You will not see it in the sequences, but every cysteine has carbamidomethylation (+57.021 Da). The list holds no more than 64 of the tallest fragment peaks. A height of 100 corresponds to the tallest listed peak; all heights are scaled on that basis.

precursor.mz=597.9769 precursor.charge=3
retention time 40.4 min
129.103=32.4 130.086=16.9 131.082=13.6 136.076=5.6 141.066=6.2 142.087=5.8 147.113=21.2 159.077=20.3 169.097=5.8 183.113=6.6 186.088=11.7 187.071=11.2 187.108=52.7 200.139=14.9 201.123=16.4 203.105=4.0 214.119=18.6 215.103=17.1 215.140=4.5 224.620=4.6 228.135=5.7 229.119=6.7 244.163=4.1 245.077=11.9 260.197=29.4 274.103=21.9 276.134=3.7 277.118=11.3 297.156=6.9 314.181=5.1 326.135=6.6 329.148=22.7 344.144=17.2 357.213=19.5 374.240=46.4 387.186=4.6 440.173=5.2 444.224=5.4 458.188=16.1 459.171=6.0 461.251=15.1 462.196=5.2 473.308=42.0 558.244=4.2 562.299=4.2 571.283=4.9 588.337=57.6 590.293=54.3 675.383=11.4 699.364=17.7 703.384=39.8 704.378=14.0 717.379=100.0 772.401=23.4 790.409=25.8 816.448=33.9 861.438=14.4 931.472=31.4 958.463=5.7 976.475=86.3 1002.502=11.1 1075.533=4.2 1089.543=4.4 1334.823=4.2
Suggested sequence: KGQFELSADVEDVNLK
Confidence: 99%
Modifications: none
Chemical formula: C78H126N20O28
Mass error: +2.1 ppm
Cleavages seen: 13 of 15
Protein match: Aspartate--tRNA ligase, cytoplasmic (SMACR_00193, A0A8S9A0Y6)
Residues: 86-101
Taxon: Sordaria macrospora
Residues the ladder does not order: K1-Q3
Marked peaks: 147.113 [y_1], 260.197 [y_2], 374.240 [y_3], 473.308 [y_4], 588.337 [y_5], 717.379 [y_6], 816.448 [y_7], 931.472 [y_8], 1002.502 [y_9], 1089.543 [y_10], 314.181 [b_3], 461.251 [b_4], 590.293 [b_5], 703.384 [b_6], 790.409 [b_7], 861.438 [b_8], 976.475 [b_9], 1075.533 [b_10], 129.103 [y_1-H2O], 130.086 [y_1-NH3], 357.213 [y_3-NH3], 699.364 [y_6-H2O], 169.097 [b_2-NH3], 297.156 [b_3-NH3], 444.224 [b_4-NH3], 772.401 [b_7-H2O], 958.463 [b_9-H2O], 562.299 [a_5], 675.383 [a_6], 131.082 [int SA-CO], 141.066 [int SA-H2O], 159.077 [int SA], 183.113 [int LS-H2O], 186.088 [int GQ], 187.071 [int AD], 187.108 [int DV-CO], 200.139 [int NL-CO], 201.123 [int LS], 214.119 [int VN], 215.103 [int DV], 228.135 [int NL], 229.119 [int VE], 245.077 [int ED], 274.103 [int SAD], 276.134 [int QF], 277.118 [int FE], 326.135 [int DVE-H2O], 329.148 [int DVN], 344.144 [int DVE], 387.186 [int LSAD], 458.188 [int EDVN], 459.171 [int DVED], 462.196 [int GQFE]

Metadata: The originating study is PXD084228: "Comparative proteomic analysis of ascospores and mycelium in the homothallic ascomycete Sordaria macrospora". Organism(s): Sordaria macrospora. Recorded for this sample: genotype: wild type; medium: SWG medium. Digestion was done with trypsin. Acquisition: HCD on Q Exactive HF.